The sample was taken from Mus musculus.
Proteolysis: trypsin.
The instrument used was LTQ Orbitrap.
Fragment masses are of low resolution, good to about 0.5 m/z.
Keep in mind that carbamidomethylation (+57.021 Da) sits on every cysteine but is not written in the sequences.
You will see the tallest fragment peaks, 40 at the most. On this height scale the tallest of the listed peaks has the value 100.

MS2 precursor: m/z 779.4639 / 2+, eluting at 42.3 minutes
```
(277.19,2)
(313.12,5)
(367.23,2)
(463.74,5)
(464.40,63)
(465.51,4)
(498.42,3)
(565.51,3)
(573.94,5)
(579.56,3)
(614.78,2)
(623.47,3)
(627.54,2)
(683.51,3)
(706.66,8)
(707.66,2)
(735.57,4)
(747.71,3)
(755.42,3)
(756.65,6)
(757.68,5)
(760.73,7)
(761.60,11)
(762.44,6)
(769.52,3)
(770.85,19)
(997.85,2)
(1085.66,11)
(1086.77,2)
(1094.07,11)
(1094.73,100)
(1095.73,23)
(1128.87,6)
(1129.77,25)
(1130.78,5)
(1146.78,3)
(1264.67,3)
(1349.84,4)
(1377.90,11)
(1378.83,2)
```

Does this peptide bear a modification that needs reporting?
Yes - a heavy SILAC label on R8 and a heavy SILAC label on R15.

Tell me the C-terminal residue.
R, arginine.

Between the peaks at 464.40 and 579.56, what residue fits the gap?
For a gap of 115.16, the match is aspartate (D), with residue mass 115.03.

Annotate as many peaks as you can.
y(2)-NH3 = 277.19, b(4) = 313.12, y(4) = 464.40, y(4) M+1 = 465.51, y(10)^2 = 573.94, y(5) = 579.56, y(7)-H2O = 755.42, prec-H2O^2 = 770.85, b(11) = 1094.73, b(11) M+1 = 1095.73, y(10)-H2O = 1128.87, y(10)-NH3 = 1129.77, y(10)-NH3 M+1 = 1130.78, y(10) = 1146.78, b(13) = 1264.67, a(14) = 1349.84, b(14) = 1377.90, b(14) M+1 = 1378.83

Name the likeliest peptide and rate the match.
AAVAVPNR(+6)PPDAVLR(+6) (0.99)

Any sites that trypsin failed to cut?
Missed cleavages: none.

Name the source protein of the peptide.
Peroxisomal multifunctional enzyme type 2 (Hsd17b4, P51660), residues 479 to 493.

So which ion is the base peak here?
m/z 1094.73: b(11), the first 11 residues (AAVAVPNRPPD), charge 1+.